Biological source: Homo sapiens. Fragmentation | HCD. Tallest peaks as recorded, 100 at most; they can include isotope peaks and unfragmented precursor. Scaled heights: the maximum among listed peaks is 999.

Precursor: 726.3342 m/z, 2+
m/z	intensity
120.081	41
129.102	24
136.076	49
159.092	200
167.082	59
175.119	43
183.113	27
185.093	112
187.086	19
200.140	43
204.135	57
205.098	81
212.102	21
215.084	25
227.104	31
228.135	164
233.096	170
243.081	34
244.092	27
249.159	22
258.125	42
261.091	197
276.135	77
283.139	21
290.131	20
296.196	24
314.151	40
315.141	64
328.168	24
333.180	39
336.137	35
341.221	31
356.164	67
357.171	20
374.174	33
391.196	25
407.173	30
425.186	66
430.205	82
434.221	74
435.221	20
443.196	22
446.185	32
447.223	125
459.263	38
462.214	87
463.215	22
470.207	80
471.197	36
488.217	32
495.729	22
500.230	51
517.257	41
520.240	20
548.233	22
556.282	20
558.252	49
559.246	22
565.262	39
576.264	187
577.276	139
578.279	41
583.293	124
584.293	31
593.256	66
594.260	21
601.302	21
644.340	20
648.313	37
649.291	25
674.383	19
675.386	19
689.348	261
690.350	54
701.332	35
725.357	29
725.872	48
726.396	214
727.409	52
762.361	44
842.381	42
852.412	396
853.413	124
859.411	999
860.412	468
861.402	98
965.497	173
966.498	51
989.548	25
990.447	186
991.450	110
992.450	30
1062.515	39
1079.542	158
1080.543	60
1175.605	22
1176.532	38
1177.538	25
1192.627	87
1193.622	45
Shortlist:
1) FGAWMPNAPSSMR (confidence 99%)
Mods: none; Formula: C64H94N18O17S2; Intensity explained: 41%; From protein: Hydroperoxide isomerase ALOXE3 (ALOXE3, Q9BYJ1); Protein positions: 598-610; Neutral mass: 1450.654 Da
Assignments: 120.081 imm. F; 159.092 imm. W; 175.119 y1; 187.086 b2-H2O; 205.098 b2; 258.125 b3-H2O; 276.135 b3; 283.139 PNA internal; 430.205 y8++; 434.221 a4; 435.221 a4 isotope; 446.185 GAWM internal; 462.214 b4; 463.215 b4 isotope; 495.729 y9++; 565.262 a5; 577.276 y5; 578.279 y5 isotope; 593.256 b5; 594.260 b5 isotope; 648.313 y6; 762.361 y7; 842.381 y8-NH3; 859.411 y8; 860.412 y8 isotope; 990.447 y9; 991.450 y9 isotope; 992.450 y9 2nd isotope; 1176.532 y10; 1177.538 y10 isotope